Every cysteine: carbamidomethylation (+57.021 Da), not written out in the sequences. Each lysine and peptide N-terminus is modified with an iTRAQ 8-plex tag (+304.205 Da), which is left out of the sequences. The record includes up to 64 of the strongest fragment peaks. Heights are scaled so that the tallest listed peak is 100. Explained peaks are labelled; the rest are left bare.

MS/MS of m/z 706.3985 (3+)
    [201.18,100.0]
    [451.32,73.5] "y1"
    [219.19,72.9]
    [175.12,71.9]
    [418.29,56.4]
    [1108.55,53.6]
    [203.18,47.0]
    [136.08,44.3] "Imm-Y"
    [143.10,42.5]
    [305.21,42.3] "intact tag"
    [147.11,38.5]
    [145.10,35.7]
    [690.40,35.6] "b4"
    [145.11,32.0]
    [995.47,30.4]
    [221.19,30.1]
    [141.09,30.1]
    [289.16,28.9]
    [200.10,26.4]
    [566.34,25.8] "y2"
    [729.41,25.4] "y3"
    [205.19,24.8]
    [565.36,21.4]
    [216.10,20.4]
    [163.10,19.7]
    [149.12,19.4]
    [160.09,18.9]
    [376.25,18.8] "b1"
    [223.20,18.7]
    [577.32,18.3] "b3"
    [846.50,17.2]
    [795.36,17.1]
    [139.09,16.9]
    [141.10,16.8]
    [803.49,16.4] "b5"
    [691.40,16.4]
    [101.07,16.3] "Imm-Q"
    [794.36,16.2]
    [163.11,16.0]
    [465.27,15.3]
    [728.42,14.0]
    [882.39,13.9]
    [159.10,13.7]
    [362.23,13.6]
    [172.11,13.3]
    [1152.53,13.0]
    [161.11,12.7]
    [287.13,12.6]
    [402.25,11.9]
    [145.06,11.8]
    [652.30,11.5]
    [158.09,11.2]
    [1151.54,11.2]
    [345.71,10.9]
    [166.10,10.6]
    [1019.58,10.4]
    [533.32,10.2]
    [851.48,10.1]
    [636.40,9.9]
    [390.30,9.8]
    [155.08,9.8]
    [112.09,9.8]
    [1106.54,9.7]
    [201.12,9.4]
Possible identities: {"ANSLISGAAQAVYN(+0.98)K as its M+1 isotope": "50%", "ANSLISGAAQ(+0.98)AVYNK as its M+1 isotope": "40%"}
Organism: Microcystis aeruginosa
Neutral mass: 2116.174 Da (M+1 peak)

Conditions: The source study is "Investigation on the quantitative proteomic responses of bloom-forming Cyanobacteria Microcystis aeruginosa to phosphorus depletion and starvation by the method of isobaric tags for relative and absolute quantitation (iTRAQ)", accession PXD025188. The material is from Microcystis aeruginosa. Peptides were produced with trypsin as the protease. Fragment spectra were generated by HCD and measured on Q Exactive HF.